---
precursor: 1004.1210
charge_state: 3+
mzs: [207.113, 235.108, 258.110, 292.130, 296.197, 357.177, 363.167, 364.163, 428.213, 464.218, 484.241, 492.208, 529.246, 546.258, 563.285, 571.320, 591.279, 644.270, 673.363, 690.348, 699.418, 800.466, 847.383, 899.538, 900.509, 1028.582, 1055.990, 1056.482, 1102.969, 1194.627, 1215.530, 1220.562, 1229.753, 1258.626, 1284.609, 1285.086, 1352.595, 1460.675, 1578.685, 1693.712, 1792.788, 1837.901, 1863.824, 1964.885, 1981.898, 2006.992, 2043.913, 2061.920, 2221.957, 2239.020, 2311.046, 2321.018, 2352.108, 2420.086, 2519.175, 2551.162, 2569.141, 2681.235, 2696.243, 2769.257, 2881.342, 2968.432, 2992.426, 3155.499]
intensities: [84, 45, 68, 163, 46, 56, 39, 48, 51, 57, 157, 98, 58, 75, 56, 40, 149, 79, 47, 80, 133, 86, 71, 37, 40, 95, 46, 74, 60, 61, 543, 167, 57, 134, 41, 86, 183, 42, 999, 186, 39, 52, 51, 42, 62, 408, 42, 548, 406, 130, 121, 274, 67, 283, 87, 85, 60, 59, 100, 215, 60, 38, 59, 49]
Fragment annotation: y13 (1578.685), y18 (2061.920), y10 (1215.530), y19 (2221.957), y21 (2420.086), y20 (2321.018), y14 (1693.712), y11 (1352.595), b3 (292.130), int. PTAVD (484.241), b6 (591.279), b5 (492.208), y22 (2519.175), a2 (207.113), b7 (690.348), int. GAE (258.110), y19-NH3²⁺ (1102.969), a5 (464.218), a6 (563.285), int. GAEV (357.177), y16 (1863.824), int. PEH (364.163), b2 (235.108), y18-H2O (2043.913), y15 (1792.788), b4 (363.167)
Best candidate: AYGAEVVVC[Carbamidomethyl]PTAVDPEHPDSYYNVSDR (prob. 99%)
Mods: carbamidomethylation on C9
Formula: C131H192N34O46S
Theoretical neutral mass: 3009.3451 Da
Precursor error: -1.3 ppm
Taxon: Streptomyces rimosus

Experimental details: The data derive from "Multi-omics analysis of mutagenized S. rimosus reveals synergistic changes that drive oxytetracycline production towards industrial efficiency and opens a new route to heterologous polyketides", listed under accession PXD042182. Sample organism: Streptomyces rimosus subsp. rimosus. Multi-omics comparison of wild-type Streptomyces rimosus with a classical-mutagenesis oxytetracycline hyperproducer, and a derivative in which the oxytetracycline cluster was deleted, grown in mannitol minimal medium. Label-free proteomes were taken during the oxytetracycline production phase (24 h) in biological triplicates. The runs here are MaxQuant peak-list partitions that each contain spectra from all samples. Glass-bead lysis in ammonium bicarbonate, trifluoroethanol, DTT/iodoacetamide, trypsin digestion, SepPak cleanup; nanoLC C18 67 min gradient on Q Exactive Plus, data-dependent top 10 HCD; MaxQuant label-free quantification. Recorded for this sample: material: cells. Peptides were generated by digestion with trypsin. Multiply charged fragments may be listed at their singly charged m/z, since the data were charge-deconvoluted.